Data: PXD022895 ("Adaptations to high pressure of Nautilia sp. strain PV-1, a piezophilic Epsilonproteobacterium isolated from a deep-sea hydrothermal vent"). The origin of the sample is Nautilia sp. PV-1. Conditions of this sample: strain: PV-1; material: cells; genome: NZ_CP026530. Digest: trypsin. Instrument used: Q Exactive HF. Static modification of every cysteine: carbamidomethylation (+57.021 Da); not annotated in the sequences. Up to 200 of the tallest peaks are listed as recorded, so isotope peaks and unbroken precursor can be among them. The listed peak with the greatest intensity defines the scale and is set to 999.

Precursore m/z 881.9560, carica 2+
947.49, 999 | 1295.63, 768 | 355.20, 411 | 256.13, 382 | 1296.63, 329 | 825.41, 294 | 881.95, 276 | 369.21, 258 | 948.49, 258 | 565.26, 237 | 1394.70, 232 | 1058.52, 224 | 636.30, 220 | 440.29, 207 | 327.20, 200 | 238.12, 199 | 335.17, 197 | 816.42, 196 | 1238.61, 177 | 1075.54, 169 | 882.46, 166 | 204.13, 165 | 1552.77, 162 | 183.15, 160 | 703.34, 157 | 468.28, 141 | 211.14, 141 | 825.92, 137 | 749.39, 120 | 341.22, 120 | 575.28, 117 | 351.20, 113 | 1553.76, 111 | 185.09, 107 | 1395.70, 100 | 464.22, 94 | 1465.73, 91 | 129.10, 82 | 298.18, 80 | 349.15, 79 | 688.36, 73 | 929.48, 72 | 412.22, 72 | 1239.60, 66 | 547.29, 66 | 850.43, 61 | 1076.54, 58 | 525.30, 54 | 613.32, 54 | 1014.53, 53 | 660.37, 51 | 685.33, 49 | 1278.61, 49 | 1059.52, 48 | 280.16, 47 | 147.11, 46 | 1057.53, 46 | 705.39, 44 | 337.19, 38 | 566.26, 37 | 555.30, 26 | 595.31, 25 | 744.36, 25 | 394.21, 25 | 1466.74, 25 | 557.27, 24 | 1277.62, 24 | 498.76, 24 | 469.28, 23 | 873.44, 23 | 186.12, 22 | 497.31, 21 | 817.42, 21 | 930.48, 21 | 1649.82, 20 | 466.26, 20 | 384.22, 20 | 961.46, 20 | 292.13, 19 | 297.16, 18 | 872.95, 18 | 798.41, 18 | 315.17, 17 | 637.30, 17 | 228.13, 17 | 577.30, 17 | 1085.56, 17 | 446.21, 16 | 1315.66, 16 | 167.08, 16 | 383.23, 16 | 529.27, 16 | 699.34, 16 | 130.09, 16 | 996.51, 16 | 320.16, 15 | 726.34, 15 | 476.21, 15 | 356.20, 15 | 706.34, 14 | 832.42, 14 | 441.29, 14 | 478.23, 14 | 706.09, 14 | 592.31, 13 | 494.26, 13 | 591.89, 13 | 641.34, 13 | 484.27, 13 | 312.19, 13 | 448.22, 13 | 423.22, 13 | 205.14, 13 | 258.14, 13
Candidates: {"IPSAVGYQPTLATEMGK": "99%"}
Calculated monoisotopic mass: 1761.8971 Da
Matched intensity: 91%
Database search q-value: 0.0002
Precursor neutral mass: 1761.897 Da
Peak assignments: 147.11 y1+, 204.13 y2+, 335.17 y3+, 464.22 y4+, 565.26 y5+, 636.30 y6+, 749.39 y7+, 850.43 y8+, 947.49 y9+, 1075.54 y10+, 1238.61 y11+, 1295.63 y12+, 1394.70 y13+, 1465.73 y14+, 1552.77 y15+, 1649.82 y16+, 825.41 y16++, 211.14 b2+, 298.18 b3+, 369.21 b4+, 468.28 b5+, 525.30 b6+, 688.36 b7+, 816.42 b8+, 1014.53 b10+, 129.10 y1-H2O+, 130.09 y1-NH3+, 186.12 y2-H2O+, 446.21 y4-H2O+, 832.42 y8-H2O+, 929.48 y9-H2O+, 1057.53 y10-H2O+, 1058.52 y10-NH3+, 529.27 y10-H2O++, 1277.62 y12-H2O+, 1278.61 y12-NH3+, 280.16 b3-H2O+, 351.20 b4-H2O+, 798.41 b8-H2O+, 996.51 b10-H2O+, 183.15 a2+, 341.22 a4+, 440.29 a5+, 497.31 a6+, 660.37 a7+, 872.95 precursor-H2O++, 873.44 precursor-NH3++, 881.95 precursor++, 167.08 int PS-H2O, 185.09 int PS, 228.13 int AVG, 238.12 int PSA-H2O, 256.13 int PSA, 258.14 int SAV, 292.13 int YQ, 312.19 int PTL, 315.17 int SAVG, 320.16 int VGY, 349.15 int GYQ, 355.20 int PSAV, 383.23 int PTLA, 412.22 int PSAVG, 448.22 int VGYQ, 484.27 int PTLAT, 575.28 int PSAVGY, 613.32 int PTLATE, 205.14 y2+ iso1, 356.20 int PSAV iso1, 441.29 a5+ iso1, 469.28 b5+ iso1, 566.26 y5+ iso1, 637.30 y6+ iso1, 817.42 b8+ iso1, 825.92 y16++ iso1, 882.46 precursor++ iso1, 930.48 y9-H2O+ iso1, 948.49 y9+ iso1, 1059.52 y10-NH3+ iso1, 1076.54 y10+ iso1, 1239.60 y11+ iso1, 1296.63 y12+ iso1, 1395.70 y13+ iso1, 1466.74 y14+ iso1, 1553.76 y15+ iso1